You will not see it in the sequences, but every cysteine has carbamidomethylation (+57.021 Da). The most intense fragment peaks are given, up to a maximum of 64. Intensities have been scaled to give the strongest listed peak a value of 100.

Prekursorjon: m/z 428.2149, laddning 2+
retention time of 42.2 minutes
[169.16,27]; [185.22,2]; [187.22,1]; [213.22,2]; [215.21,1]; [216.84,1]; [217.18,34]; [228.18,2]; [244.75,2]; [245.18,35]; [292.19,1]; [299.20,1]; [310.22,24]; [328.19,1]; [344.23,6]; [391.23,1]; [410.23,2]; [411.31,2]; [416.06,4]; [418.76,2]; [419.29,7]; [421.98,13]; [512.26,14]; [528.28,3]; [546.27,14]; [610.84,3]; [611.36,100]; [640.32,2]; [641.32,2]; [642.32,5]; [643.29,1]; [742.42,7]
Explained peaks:
310.22 → y2
512.26 → y4
611.36 → y5
742.42 → y6
245.18 → b2
344.23 → b3
546.27 → b5
528.28 → b5-H2O
217.18 → a2
419.29 → p-H2O++
Likeliest peptide: LMVSDYK (confidence 98%)
PTMs: none | Chemical formula: C38H62N8O12S | Calculated monoisotopic mass: 854.4208 Da | Explained intensity: 76% | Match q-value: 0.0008 | Protein: NAD-dependent epimerase/dehydratase domain-containing protein (AB1Y20_003681, A0AB34J5H8) | Taxon: Prymnesium parvum | Stretches of unproven order: S4-D5, Y6-K7

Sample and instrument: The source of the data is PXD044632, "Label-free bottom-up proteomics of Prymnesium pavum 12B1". Sample source (organism): Prymnesium parvum. Experimental condition: strain: 12B1; material: lyophilized cell pellet; extract: tryptic peptides (urea/SDS lysate). Enzyme: trypsin. The measurements used Orbitrap Fusion as the mass spectrometer and CID for fragmentation. Fragments were measured at unit resolution, so match them within 0.5 m/z.